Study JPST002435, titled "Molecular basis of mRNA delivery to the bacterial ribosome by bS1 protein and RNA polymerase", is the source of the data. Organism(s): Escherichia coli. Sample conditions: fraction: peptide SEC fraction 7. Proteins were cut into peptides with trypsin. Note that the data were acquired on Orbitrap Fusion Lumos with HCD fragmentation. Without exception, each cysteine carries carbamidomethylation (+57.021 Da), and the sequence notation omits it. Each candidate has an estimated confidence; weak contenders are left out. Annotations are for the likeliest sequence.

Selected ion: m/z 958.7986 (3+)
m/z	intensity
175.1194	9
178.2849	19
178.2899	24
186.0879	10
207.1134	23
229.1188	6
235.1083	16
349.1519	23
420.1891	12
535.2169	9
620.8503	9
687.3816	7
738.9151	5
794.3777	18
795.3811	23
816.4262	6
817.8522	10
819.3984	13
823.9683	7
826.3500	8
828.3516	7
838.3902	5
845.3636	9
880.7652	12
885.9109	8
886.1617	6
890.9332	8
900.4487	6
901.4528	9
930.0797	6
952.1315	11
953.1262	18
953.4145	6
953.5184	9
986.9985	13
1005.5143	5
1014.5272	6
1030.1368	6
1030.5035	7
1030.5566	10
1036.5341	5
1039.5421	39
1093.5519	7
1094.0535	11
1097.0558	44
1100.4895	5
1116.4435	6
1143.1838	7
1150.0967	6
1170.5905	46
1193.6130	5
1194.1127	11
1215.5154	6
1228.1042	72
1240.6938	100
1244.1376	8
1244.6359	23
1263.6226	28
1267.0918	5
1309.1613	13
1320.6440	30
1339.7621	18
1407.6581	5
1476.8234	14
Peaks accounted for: 175.1194 (y1) | 687.3816 (y6) | 816.4262 (y7) | 1030.5566 (y9) | 1240.6938 (y11) | 620.8503 (y11^2) | 1339.7621 (y12) | 1476.8234 (y13) | 738.9151 (y13^2) | 823.9683 (y15^2) | 953.5184 (y17^2) | 1039.5421 (y19^2) | 1097.0558 (y20^2) | 1170.5905 (y21^2) | 1228.1042 (y22^2) | 1263.6226 (y23^2) | 1320.6440 (y24^2) | 880.7652 (y24^3) | 235.1083 (b2) | 349.1519 (b3) | 420.1891 (b4) | 535.2169 (b5) | 817.8522 (b15^2) | 207.1134 (a2) | 953.1262 (p-NH3^3) | 186.0879 (int. NA)
Shortlist:
1. AYNADFDGDQMAVHVPLTLEAQLEAR - 99%
PTMs: none
Elemental formula: C125H192N34O42S
Theoretical neutral mass: 2873.3654 Da
Error: +3.0 ppm
Share of listed intensity explained: 62%
Bonds covered: 15 of 25
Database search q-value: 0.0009
Source protein: DNA-directed RNA polymerase subunit beta' (rpoC, P0A8T8)
Position in protein: 456-481
Protein's organism: Escherichia coli
Peptide ends: one end was not made by the enzyme
Stretches of unproven order: A1-Y2, G8-D9, Q10-M11, A12-V13, P16-L17, T18-L19, A21-A25